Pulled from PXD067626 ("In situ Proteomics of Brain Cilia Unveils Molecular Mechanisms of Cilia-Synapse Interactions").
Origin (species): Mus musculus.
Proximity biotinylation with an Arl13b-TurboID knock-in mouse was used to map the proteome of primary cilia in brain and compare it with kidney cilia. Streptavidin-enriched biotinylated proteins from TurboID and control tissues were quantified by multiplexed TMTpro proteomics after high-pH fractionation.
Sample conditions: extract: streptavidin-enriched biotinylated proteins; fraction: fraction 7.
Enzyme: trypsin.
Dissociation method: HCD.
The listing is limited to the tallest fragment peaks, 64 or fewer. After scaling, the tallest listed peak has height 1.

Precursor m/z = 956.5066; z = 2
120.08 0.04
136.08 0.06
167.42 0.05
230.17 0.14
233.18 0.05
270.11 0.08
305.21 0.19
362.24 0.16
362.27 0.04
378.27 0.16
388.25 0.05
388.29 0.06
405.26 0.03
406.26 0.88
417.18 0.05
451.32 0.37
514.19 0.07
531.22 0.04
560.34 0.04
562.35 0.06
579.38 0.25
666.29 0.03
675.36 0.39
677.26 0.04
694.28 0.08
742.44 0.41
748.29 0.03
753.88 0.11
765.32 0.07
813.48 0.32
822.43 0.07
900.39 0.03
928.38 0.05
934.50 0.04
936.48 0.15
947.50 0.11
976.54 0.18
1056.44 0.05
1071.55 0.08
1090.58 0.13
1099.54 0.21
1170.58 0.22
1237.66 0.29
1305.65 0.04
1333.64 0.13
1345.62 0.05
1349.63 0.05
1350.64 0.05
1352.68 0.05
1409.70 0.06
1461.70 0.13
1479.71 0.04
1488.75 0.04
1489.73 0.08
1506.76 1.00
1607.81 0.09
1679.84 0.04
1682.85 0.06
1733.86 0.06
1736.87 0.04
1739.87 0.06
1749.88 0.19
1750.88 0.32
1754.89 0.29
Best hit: (+304.21)-TPGDFNYAYQK(+304.21)
Chance of being right: 99%
Modified residues: a TMTpro tag on the N-terminus and a TMTpro tag on K11
Elemental formula: C76[13C]14H132N16[15N]4O25
Cleavages seen: 10 of 10
Protein: Microtubule-associated protein 1B (Map1b, P14873)
Precursor neutral mass: 1910.999 Da
Order not shown by the fragments: none
Annotated peaks:
120.08  F immonium
136.08  Y immonium
270.11  int. PGD
305.21  tag ion
378.27  a1+
406.26  b1+
417.18  int. PGDF
451.32  y1+
531.22  int. PGDFN
560.34  b3+
562.35  y2-NH3+
579.38  y2+
675.36  b4+
694.28  int. PGDFNY
742.44  y3+
753.88  y10++
813.48  y4+
822.43  b5+
936.48  b6+
947.50  prec-H2O++
976.54  y5+
1071.55  a7+
1090.58  y6+
1099.54  b7+
1170.58  b8+
1237.66  y7+
1305.65  a9+
1333.64  b9+
1352.68  y8+
1409.70  y9+
1461.70  b10+
1488.75  y10-H2O+
1489.73  y10-NH3+
1506.76  y10+